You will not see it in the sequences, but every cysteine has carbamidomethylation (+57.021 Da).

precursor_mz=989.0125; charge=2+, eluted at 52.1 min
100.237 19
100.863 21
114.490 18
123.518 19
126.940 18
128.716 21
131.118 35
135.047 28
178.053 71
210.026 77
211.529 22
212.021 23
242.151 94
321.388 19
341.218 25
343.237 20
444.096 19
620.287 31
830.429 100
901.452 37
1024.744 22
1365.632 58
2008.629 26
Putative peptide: IQVTGIYDSVAPLTENEK
Confidence: 90%
Mass error: +0.1 ppm | Share of listed intensity explained: 42% | Bonds covered: 6 of 17 | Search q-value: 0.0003 | Measured neutral mass: 1976.010 Da
Identified fragments: b2 at 242.15 | b3 at 341.22 | y5 at 620.29 | y7 at 830.43 | y8 at 901.45 | y12 at 1365.63

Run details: Digestion was done with trypsin. The instrument in this experiment was Q Exactive; ions were fragmented by HCD.